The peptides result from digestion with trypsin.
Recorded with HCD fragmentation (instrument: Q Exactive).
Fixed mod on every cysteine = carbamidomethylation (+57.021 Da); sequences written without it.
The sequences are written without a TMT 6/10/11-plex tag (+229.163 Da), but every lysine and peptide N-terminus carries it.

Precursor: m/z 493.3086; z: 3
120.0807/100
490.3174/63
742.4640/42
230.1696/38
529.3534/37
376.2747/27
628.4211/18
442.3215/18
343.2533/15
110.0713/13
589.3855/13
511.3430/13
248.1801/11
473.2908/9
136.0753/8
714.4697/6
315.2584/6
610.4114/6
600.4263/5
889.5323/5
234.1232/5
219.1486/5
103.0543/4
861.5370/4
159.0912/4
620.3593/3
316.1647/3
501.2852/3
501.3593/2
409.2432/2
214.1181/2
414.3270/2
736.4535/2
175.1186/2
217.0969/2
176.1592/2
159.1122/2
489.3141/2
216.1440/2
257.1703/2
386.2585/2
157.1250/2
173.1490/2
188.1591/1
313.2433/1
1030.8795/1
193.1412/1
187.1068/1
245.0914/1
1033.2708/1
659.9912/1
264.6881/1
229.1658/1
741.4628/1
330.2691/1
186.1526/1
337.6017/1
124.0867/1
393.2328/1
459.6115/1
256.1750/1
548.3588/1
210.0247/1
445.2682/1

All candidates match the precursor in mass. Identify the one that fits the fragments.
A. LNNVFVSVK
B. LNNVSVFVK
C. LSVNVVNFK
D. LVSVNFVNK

The peptide is LVSVNFVNK (D). b and y ions matched: 2 for A, 2 for B, 5 for C and 10 for D.

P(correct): 99%
Annotated peaks:
immonium F 120.0807
internal VS-28 159.1122
internal VS 187.1068
internal VN 214.1181
intact tag 230.1696
a1 315.2584
b1 343.2533
y1 376.2747
a2 414.3270
b2 442.3215
y2-17 473.2908
y2 490.3174
a3 501.3593
b3-18 511.3430
b3 529.3534
y3 589.3855
a4 600.4263
b4-18 610.4114
b4 628.4211
a5 714.4697
y4 736.4535
b5 742.4640
a6 861.5370
b6 889.5323